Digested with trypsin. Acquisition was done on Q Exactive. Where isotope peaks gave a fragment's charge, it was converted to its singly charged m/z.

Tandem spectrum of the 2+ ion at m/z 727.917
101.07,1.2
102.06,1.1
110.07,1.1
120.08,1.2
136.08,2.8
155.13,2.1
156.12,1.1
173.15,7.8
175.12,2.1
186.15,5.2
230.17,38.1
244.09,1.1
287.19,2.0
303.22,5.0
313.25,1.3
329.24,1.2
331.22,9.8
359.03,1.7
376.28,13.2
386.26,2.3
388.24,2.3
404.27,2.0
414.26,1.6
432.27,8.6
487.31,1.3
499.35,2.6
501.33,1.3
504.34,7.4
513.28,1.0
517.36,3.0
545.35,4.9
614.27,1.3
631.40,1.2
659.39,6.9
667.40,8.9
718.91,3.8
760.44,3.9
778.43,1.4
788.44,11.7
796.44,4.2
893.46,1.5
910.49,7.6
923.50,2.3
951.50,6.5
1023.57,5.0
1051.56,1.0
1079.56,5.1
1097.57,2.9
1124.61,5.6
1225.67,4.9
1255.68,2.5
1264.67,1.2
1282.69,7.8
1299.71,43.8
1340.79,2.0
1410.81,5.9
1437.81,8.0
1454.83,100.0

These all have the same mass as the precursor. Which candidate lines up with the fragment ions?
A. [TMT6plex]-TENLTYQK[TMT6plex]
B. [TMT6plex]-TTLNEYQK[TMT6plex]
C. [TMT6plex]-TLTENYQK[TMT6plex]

Answer: B
Matched b and y ions stand at 8 for A, 14 for B and 10 for C.

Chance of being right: 99%
Fragment assignments: 101.07 is imm. Q, 102.06 is imm. E, 136.08 is imm. Y, 230.17 is intact tag, 303.22 is a1, 331.22 is b1, 376.28 is y1, 404.27 is a2, 414.26 is b2-H2O, 432.27 is b2, 487.31 is y2-NH3, 504.34 is y2, 517.36 is a3, 545.35 is b3, 631.40 is a4, 659.39 is b4, 667.40 is y3, 718.91 is parent-H2O++, 760.44 is a5, 778.43 is y4-H2O, 788.44 is b5, 796.44 is y4, 893.46 is y5-NH3, 910.49 is y5, 923.50 is a6, 951.50 is b6, 1023.57 is y6, 1051.56 is a7, 1079.56 is b7, 1124.61 is y7, 1454.83 is parent